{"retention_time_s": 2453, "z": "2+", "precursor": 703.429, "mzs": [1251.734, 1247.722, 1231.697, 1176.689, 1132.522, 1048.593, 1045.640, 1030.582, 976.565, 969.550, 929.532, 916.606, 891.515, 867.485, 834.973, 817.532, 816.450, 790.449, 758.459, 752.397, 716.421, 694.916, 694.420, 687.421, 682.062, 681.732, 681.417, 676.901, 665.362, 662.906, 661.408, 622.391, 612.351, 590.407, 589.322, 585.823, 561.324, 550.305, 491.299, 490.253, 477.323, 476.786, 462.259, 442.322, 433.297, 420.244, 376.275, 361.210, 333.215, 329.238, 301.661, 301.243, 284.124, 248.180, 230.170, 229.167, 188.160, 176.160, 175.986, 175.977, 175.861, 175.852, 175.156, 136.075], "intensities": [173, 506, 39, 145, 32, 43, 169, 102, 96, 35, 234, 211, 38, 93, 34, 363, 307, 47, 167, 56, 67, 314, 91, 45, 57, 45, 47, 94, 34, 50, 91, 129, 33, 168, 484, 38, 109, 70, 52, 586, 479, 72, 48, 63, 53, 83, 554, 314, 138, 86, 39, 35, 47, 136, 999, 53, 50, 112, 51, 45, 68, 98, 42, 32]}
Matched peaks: y1+ = 376.275, y2+ = 477.323, y3+ = 590.407, y5+ = 817.532, y6+ = 916.606, y7+ = 1045.640, b1+ = 361.210, b2+ = 490.253, b3+ = 589.322, b5+ = 816.450, b6+ = 929.532, b7+ = 1030.582, y4-NH3+ = 687.421, a1+ = 333.215, a2+ = 462.259, a3+ = 561.324, parent-H2O++ = 694.420, parent-NH3++ = 694.916, whole tag = 230.170
Top candidate: (tmt)-MEVINITK(tmt)
ID confidence: 0.99
Mods: a TMT 6/10/11-plex tag on the N-terminus and a TMT 6/10/11-plex tag on K8 | Monoisotopic mass: 1404.8416 Da | Share of listed intensity explained: 62% | Backbone bonds with an ion: 6 of 7 | Order taken from the database: I4-N5

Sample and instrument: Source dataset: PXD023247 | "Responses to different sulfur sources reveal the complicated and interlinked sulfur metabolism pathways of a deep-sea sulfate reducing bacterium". The sample was prepared from Oceanidesulfovibrio marinus. Recorded for this sample: run type: fraction series; strain: CS1; material: cells. Enzyme used for proteolysis: trypsin. Instrument: Q Exactive Plus (fragmentation by HCD).